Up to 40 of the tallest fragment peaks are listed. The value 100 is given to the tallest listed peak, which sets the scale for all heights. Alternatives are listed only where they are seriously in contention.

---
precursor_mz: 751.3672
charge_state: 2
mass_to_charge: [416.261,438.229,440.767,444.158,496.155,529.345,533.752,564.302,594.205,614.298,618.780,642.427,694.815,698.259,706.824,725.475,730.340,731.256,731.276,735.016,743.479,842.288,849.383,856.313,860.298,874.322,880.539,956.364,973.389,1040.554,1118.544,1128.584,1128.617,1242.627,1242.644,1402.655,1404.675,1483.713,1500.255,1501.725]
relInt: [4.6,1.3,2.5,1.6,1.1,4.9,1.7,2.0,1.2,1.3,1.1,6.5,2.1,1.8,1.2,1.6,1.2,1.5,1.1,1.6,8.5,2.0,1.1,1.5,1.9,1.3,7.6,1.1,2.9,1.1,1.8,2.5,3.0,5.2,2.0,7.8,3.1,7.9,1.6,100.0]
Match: VC(+57.02)DSC(+57.02)HTLLLQR (high)
PTMs: carbamidomethylation on C2 and carbamidomethylation on C5
Calculated monoisotopic mass: 1500.7177 Da
Mass error: +1.4 ppm
Explained intensity: 78%
Taxon: Homo sapiens
Measured neutral mass: 1500.720 Da
Assignments: 416.261 -> y3, 440.767 -> y7^2, 444.158 -> b4-18, 529.345 -> y4, 564.302 -> y9^2, 642.427 -> y5, 725.475 -> y6-18, 743.479 -> y6, 842.288 -> b7-18, 860.298 -> b7, 880.539 -> y7, 973.389 -> b8, 1040.554 -> y8, 1242.627 -> y10, 1402.655 -> y11, 1501.725 -> precursor

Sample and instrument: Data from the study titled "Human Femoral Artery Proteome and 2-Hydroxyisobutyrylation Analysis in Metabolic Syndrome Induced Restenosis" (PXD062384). The biological source of the sample is Homo sapiens. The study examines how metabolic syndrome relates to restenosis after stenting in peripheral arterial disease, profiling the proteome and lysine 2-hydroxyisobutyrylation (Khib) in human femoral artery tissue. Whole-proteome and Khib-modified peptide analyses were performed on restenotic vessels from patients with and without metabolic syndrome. Digestion: trypsin. Source instrument: timsTOF Pro. Note that fragments of known charge are reported as if singly charged.